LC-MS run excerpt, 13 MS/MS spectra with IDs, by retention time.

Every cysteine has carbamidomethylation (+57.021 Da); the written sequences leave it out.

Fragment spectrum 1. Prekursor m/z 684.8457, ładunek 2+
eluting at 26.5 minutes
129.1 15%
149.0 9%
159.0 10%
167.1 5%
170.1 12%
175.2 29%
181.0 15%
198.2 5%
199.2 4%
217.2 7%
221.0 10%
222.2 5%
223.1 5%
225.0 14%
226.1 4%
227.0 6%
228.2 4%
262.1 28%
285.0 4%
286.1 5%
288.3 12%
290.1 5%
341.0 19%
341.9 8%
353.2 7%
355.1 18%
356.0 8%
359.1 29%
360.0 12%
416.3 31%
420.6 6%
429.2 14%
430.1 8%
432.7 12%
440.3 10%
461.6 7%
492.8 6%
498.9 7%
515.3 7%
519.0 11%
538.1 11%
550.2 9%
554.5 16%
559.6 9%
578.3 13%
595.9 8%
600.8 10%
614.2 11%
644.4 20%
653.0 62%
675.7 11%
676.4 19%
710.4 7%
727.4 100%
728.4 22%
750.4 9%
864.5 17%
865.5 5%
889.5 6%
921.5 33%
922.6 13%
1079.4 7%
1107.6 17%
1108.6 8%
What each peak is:
- y1+, 175.2
- y2+, 288.3
- y3+, 416.3
- y6+, 727.4
- y7+, 864.5
- y7++, 432.7
- y8+, 921.5
- y9+, 1107.6
- y9++, 554.5
- b2+, 262.1
- y6-NH3+, 710.4
- a5+, 614.2
- precursor-H2O++, 675.7
- imm W, 159.0
- y6+ isotope, 728.4
- y7+ isotope, 865.5
- y8+ isotope, 922.6
- y9+ isotope, 1108.6
Match: NM(ox)WGHPVDKLR (prob. 99%)
Monoisotopic mass: 1367.6768 Da | Bond coverage: 7 of 10 | Species: Mycolicibacterium smegmatis

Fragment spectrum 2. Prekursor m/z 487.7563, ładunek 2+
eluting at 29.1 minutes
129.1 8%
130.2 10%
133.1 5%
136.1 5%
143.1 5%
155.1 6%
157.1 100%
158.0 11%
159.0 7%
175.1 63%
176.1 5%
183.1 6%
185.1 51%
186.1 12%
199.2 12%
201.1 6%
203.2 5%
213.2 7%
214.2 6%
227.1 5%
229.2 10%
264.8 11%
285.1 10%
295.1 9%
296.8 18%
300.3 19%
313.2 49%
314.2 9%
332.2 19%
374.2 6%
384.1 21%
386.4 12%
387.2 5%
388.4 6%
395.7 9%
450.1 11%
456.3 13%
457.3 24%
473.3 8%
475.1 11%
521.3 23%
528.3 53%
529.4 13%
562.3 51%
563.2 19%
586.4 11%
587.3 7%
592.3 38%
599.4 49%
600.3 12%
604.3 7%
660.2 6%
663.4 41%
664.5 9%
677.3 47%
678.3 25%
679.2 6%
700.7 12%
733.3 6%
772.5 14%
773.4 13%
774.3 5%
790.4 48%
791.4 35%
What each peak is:
- y1+, 175.1
- y3+, 475.1
- y4+, 562.3
- y5+, 677.3
- y6+, 790.4
- y6++, 395.7
- b2+, 185.1
- b6+, 663.4
- y3-H2O+, 457.3
- y5-NH3+, 660.2
- a2+ or y1-H2O+, 157.1
- imm Y, 136.1
- y4+ isotope, 563.2
- b6+ isotope, 664.5
- y5+ isotope, 678.3
Match: ALLDSYHR (prob. 99%)
Monoisotopic mass: 973.4981 Da | Bond coverage: 6 of 7

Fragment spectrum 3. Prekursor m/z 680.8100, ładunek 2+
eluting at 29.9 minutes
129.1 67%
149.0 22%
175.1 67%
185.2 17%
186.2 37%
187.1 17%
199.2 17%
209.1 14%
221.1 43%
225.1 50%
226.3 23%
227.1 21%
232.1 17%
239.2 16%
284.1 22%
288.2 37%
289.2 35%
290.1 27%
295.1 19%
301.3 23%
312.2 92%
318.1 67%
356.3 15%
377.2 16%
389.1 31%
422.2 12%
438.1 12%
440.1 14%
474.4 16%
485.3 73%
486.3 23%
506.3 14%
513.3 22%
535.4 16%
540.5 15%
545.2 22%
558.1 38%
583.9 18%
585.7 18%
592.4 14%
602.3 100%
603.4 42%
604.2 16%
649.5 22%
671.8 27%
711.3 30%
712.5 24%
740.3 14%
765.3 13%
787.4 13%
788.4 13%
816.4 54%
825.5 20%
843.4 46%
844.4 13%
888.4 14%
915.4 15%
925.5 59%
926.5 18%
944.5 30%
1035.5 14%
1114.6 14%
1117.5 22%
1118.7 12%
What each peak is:
- y2+, 312.2
- y7+, 843.4
- y7++, 422.2
- y8+, 944.5
- b3+, 318.1
- y2-NH3+, 295.1
- a4+, 389.1
- y1+ or a2+, 175.1
- precursor-H2O++, 671.8
- y7+ isotope, 844.4
Match: SDDVTPTFADHR (prob. 90%)
Monoisotopic mass: 1359.6055 Da | Bond coverage: 4 of 11 | Species: Mycolicibacterium smegmatis

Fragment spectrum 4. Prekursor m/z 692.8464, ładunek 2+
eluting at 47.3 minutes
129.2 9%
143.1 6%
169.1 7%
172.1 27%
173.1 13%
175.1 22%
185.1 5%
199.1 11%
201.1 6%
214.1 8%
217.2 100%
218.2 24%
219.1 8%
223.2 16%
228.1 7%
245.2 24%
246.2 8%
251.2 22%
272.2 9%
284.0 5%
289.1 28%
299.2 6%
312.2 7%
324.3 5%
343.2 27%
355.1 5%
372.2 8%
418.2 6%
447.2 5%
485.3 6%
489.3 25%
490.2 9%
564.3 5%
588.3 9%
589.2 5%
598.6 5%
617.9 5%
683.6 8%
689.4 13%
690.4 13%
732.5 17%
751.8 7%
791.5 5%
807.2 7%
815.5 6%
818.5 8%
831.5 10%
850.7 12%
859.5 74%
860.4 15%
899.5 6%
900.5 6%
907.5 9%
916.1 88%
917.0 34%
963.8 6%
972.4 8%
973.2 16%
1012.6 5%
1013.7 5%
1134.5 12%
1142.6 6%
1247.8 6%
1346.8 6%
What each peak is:
- y1+, 175.1
- y3+, 343.2
- y7+, 791.5
- y10+, 1134.5
- y11+, 1247.8
- b2+, 251.2
- y2-H2O+, 228.1
- a2+, 223.2
- a3+, 324.3
- a8+, 899.5
Match: HLTELFADDPAR (prob. 90%)
Monoisotopic mass: 1383.6783 Da | Bond coverage: 5 of 11 | Species: Mycolicibacterium smegmatis

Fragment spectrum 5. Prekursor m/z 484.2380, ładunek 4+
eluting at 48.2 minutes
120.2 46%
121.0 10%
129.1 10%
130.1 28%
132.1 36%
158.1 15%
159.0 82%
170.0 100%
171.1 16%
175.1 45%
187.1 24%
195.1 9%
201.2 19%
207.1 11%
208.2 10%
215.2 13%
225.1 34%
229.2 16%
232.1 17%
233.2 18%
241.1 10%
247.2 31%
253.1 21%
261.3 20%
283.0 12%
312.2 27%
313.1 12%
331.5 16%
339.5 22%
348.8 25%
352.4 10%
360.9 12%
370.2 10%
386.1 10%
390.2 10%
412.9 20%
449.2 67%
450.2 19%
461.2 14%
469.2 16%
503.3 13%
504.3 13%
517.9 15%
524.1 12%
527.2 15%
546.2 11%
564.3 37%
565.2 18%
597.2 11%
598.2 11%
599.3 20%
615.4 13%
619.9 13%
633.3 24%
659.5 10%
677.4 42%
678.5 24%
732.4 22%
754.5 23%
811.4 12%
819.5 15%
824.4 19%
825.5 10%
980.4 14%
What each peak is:
- y1+, 175.1
- y2+, 312.2
- y3+, 449.2
- y3++, 225.1
- y4+, 564.3
- y5+, 677.4
- y6+, 824.4
- y10++, 619.9
- b6++, 348.8
- y4-H2O+, 546.2
- imm F, 120.2
- imm W, 159.0
- y3+ isotope, 450.2
- y4+ isotope, 565.2
- y5+ isotope, 678.5
- y6+ isotope, 825.5
Match: WVDHGTSVDLFLDHHR (prob. 99%)
Monoisotopic mass: 1932.9231 Da | Bond coverage: 7 of 15

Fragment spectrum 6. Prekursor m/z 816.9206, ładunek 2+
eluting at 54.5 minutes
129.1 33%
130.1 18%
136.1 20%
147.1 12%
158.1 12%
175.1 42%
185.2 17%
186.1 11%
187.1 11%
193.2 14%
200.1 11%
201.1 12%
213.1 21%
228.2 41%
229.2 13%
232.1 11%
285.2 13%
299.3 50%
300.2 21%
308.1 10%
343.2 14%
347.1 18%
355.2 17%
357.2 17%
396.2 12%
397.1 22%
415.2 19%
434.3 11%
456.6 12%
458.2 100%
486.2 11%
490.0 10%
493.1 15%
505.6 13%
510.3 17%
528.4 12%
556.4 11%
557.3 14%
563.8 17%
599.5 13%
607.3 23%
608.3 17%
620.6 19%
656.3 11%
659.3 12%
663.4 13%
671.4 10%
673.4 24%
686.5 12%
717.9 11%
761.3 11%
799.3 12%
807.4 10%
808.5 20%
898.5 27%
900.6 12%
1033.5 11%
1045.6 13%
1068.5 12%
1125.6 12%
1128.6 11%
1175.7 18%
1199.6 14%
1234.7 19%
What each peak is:
- y1+, 175.1
- y4+, 458.2
- y6+, 686.5
- y7+, 799.3
- y8+, 900.6
- y10+, 1128.6
- y11+, 1199.6
- b3+, 200.1
- b5+, 434.3
- b12+, 1175.7
- y1-NH3+, 158.1
- y3-H2O+, 343.2
Match: AAGPHADITLLDPADR (prob. 99%)
Monoisotopic mass: 1631.8267 Da | Bond coverage: 8 of 15 | Species: Mycolicibacterium smegmatis

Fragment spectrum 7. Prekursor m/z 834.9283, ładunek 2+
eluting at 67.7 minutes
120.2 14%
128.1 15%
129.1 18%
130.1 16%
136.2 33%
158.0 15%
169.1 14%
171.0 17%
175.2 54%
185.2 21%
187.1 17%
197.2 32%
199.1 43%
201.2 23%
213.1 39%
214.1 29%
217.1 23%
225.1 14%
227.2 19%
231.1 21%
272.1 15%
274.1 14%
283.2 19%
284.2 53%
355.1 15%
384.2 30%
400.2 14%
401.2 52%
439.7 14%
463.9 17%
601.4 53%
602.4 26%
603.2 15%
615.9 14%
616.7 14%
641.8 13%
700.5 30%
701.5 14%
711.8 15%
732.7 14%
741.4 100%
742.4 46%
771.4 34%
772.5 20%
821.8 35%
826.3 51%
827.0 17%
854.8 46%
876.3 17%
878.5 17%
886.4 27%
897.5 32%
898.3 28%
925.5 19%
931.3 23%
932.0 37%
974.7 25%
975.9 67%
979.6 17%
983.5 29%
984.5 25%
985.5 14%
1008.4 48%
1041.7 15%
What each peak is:
- y1+, 175.2
- y2+, 274.1
- y6+, 741.4
- y7+, 878.5
- y8+, 979.6
- y1-NH3+, 158.0
- b2-NH3+, 225.1
- precursor-H2O++, 826.3
- imm F, 120.2
- y6+ isotope, 742.4
Match: QLGFEDTHPAWIVR (prob. 90%)
Monoisotopic mass: 1667.8420 Da | Bond coverage: 5 of 13

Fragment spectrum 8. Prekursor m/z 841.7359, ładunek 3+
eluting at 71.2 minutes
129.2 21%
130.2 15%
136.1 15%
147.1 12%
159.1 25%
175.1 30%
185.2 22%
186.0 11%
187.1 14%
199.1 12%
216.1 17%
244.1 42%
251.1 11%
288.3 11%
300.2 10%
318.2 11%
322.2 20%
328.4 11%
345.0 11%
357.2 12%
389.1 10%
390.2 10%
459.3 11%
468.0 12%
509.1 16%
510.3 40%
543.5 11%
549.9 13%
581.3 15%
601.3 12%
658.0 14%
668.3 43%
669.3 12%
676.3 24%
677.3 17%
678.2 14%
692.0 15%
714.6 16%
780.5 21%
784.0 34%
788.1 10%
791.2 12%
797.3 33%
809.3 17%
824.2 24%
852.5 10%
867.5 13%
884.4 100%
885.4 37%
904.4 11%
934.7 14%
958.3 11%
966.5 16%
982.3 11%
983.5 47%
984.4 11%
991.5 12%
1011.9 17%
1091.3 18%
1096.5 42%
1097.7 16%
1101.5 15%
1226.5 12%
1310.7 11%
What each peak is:
- y1+, 175.1
- y4+, 510.3
- y5+, 581.3
- y6+, 668.3
- y7+, 797.3
- y8+, 884.4
- y9+, 983.5
- y10+, 1096.5
- b2+, 244.1
- b3+, 357.2
- b8+, 852.5
- b9+, 966.5
- b13++, 714.6
- a2+, 216.1
- imm Y, 136.1
- imm W, 159.1
- y6+ isotope, 669.3
- y8+ isotope, 885.4
- y9+ isotope, 984.4
- y10+ isotope, 1097.7
Match: GWLTTHGVNCDSVLVSESAYTAR (prob. 99%)
Monoisotopic mass: 2522.1860 Da | Bond coverage: 12 of 22 | Species: Mycolicibacterium smegmatis

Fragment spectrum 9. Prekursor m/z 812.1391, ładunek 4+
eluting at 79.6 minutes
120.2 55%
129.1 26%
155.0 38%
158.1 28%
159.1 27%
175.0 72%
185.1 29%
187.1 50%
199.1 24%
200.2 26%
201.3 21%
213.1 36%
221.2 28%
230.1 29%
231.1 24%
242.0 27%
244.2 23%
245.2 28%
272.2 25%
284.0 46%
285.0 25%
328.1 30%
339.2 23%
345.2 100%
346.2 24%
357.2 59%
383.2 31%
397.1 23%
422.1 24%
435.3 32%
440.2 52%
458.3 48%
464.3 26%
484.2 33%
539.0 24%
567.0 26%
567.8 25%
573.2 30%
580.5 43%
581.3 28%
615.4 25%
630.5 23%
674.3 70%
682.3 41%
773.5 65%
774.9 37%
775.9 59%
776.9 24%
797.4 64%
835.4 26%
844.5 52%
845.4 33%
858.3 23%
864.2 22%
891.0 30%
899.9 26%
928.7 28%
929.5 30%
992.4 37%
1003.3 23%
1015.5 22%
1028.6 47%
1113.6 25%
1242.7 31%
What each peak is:
- y1+, 175.0
- y3+, 345.2
- y6+, 674.3
- y7+, 773.5
- y8+, 844.5
- b3+, 230.1
- b11++, 539.0
- b14++, 682.3
- b18++, 899.9
- b26+++, 858.3
- b28+++, 929.5
- y1-NH3+, 158.1
- y3-NH3+, 328.1
- imm F, 120.2
- y8+ isotope, 845.4
Match: ASAAVEHGDTHTVSADFTPGSDTFAVTLDGLR (prob. 90%)
Monoisotopic mass: 3244.5273 Da | Bond coverage: 10 of 31

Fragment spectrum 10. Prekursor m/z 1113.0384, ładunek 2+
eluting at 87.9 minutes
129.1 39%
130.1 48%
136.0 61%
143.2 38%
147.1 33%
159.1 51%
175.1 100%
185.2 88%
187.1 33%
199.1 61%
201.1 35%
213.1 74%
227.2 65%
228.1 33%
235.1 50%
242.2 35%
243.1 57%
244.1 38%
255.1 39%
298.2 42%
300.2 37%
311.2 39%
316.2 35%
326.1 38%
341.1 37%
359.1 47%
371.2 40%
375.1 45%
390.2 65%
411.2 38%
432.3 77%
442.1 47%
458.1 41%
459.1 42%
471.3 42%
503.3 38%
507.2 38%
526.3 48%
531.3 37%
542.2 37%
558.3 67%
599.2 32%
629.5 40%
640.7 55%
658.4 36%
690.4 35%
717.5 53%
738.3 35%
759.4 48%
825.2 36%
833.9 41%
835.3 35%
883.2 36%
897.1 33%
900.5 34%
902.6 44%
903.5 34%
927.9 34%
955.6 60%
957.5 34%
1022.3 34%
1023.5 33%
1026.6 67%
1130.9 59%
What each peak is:
- y1+, 147.1
- y5+, 507.2
- y7+, 759.4
- y9+, 955.6
- y10+, 1026.6
- b2+, 129.1
- b3+, 243.1
- b4+, 390.2
- b5+, 503.3
Match: AGNM(ox)LSVFFTDAPVHDFAAAK (prob. 90%)
Monoisotopic mass: 2224.0623 Da | Bond coverage: 9 of 20 | Species: Mycolicibacterium smegmatis

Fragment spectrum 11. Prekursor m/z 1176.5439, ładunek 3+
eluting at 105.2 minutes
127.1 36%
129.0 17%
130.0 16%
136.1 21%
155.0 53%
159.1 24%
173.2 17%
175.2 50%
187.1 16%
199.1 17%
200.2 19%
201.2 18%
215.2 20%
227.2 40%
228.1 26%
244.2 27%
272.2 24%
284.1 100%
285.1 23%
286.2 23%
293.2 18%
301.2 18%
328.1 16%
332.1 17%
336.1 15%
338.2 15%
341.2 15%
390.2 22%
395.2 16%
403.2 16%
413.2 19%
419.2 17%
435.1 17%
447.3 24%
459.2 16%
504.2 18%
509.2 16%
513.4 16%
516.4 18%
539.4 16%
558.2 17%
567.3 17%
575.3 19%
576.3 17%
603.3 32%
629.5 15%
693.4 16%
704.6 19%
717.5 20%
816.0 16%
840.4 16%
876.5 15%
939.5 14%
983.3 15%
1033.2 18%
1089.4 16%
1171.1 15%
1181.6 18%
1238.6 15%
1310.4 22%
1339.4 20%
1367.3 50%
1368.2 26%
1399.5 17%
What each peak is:
- y1+, 175.2
- y5+, 693.4
- y6+, 840.4
- y7+, 939.5
- b2+, 155.0
- b3+, 284.1
- b4+, 447.3
- b5+, 504.2
- b6+, 603.3
- b21++, 1181.6
- b22++, 1238.6
- a2+, 127.1
- a4+, 419.2
- a6+, 575.3
- imm Y, 136.1
- imm W, 159.1
Match: GPEYGVEGGPEANEDRYIEIWNLVFM(ox)QNER (prob. 90%)
Monoisotopic mass: 3526.6099 Da | Bond coverage: 11 of 29 | Species: Mycolicibacterium smegmatis

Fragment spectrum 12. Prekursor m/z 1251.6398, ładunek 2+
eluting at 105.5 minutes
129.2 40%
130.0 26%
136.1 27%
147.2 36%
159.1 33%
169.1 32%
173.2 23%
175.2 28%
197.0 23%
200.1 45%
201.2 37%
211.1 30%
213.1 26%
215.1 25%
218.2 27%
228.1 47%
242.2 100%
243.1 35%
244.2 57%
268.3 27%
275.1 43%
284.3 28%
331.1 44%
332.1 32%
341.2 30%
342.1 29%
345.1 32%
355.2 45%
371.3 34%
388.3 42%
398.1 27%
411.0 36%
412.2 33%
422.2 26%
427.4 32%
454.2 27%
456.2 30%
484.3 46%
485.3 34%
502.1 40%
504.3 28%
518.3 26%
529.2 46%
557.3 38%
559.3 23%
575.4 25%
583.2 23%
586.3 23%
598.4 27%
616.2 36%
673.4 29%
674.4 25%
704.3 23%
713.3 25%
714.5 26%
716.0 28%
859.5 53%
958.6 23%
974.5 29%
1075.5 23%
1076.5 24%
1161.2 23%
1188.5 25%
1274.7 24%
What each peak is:
- y1+, 147.2
- y2+, 244.2
- y3+, 331.1
- y5+, 559.3
- y6+, 616.2
- y7+, 673.4
- y9+, 859.5
- y10+, 974.5
- y11+, 1075.5
- y12+, 1188.5
- b2+, 242.2
- b3+, 355.2
- b4+, 484.3
- y1-H2O+, 129.2
- y6-H2O+, 598.4
Match: LQIEFSQVIQQITDGEGGEVSPK (prob. 99%)
Monoisotopic mass: 2501.2649 Da | Bond coverage: 13 of 22 | Species: Mycolicibacterium smegmatis

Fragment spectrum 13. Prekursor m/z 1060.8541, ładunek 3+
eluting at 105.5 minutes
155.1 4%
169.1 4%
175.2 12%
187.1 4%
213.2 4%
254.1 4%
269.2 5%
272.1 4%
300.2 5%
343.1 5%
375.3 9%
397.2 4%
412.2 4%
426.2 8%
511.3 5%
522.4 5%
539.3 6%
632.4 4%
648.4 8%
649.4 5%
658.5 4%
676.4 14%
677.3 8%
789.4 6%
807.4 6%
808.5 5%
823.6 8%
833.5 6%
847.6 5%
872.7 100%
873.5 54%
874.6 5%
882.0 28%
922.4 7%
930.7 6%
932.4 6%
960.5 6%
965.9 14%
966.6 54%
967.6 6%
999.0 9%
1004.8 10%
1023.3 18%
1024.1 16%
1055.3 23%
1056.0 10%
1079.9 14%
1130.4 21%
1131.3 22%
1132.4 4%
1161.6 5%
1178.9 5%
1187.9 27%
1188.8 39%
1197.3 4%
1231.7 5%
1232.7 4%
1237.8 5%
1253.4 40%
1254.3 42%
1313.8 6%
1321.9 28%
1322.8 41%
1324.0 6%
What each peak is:
- y1+, 175.2
- y3+, 375.3
- y16++, 872.7
- y20++, 1079.9
- y21++, 1130.4
- y23++, 1253.4
- y24++, 1321.9
- y27+++, 965.9
- b4+, 343.1
- b6+, 539.3
- b7+, 676.4
- b8+, 807.4
- b9+, 922.4
- b13+, 1322.8
- b7-H2O+, 658.5
- a7+, 648.4
- y22++ or b23-H2O++, 1187.9
- precursor-H2O+++, 1055.3
- b7+ isotope, 677.3
Match: LGDGPVHMDTLGEDVREEVAEAAALTESLR (prob. 90%)
Monoisotopic mass: 3179.5405 Da | Bond coverage: 11 of 29 | Species: Mycolicibacterium smegmatis

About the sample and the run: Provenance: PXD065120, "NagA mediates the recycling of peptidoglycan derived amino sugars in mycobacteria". The analysed material came from Mycolicibacterium smegmatis. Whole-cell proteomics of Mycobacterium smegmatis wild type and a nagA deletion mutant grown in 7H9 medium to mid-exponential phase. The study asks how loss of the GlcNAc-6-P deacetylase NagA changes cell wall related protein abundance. Experimental condition: material: whole cells; medium: Middlebrook 7H9; time: mid-exponential phase (OD600 0.8); genotype: nagA deletion mutant. Proteolysis: trypsin. The instrument in this experiment was Orbitrap Fusion. Low-resolution MS/MS; allow 0.5 m/z on fragment masses.